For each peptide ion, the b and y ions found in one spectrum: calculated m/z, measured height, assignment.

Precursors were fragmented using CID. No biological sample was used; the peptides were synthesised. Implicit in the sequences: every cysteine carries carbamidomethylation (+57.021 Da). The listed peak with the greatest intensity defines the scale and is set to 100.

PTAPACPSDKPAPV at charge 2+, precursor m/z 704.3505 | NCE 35
(215.139 30) (y2)
(270.145 12) (b3)
(286.176 2) (y3)
(367.198 7) (b4)
(383.229 7) (y4)
(405.721 8) (y8^2)
(438.235 6) (b5)
(485.737 22) (y9^2)
(511.324 21) (y5)
(513.240 10) (b10^2)
(521.255 2) (y10^2)
(561.766 11) (b11^2)
(569.782 65) (y11^2)
(597.285 15) (b12^2)
(598.265 44) (b6)
(605.300 99) (y12^2)
(626.351 19) (y6)
(645.811 25) (b13^2)
(655.824 33) (y13^2)
(695.318 45) (b7)
(713.383 7) (y7)
(782.350 5) (b8)
(810.436 94) (y8)
(897.377 25) (b9)
(970.466 23) (y9)
(1025.472 14) (b10)
(1041.503 9) (y10)
(1122.525 4) (b11)
(1138.556 100) (y11)
(1193.562 64) (b12)
(1209.593 15) (y12)
(1310.641 2) (y13)

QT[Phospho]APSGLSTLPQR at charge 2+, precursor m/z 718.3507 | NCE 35
(303.178 2) (y2)
(310.080 3) (b2)
(381.117 4) (b3)
(400.230 100) (y3)
(513.314 18) (y4)
(528.296 31) (y10^2)
(563.814 5) (y11^2)
(565.202 1) (b5)
(614.362 12) (y5)
(654.321 2) (y12^2)
(701.394 59) (y6)
(735.307 1) (b7)
(814.478 3) (y7)
(871.500 6) (y8)
(958.532 2) (y9)
(1036.471 5) (b10)
(1055.584 25) (y10)
(1126.621 5) (y11)

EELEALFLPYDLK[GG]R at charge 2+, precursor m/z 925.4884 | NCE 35
(372.177 2) (b3)
(417.257 1) (y2)
(501.219 2) (b4)
(530.341 3) (y3)
(572.256 3) (b5)
(639.864 3) (y9^2)
(645.368 3) (y4)
(675.382 2) (y10^2)
(685.340 11) (b6)
(739.904 1) (y11^2)
(796.446 5) (y12^2)
(808.431 2) (y5)
(832.409 21) (b7)
(860.967 1) (y13^2)
(905.484 100) (y6)
(945.493 15) (b8)
(1018.568 39) (y7)
(1165.636 32) (y8)
(1205.609 1) (b10)
(1278.720 11) (y9)
(1320.636 1) (b11)
(1349.758 6) (y10)
(1675.858 2) (b13)

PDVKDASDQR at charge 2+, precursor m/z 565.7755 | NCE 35
(175.119 3) (y1)
(213.087 12) (b2)
(278.142 1) (b5^2)
(303.178 96) (y2)
(312.155 11) (b3)
(313.661 2) (b6^2)
(357.177 3) (b7^2)
(410.201 9) (y7^2)
(414.690 3) (b8^2)
(418.204 2) (y3)
(440.250 9) (b4)
(459.736 100) (y8^2)
(505.237 15) (y4)
(517.249 17) (y9^2)
(555.277 13) (b5)
(576.274 24) (y5)
(626.314 4) (b6)
(691.301 48) (y6)
(713.346 3) (b7)
(819.396 16) (y7)
(828.373 96) (b8)
(918.464 10) (y8)
(956.432 4) (b9)
(1033.491 3) (y9)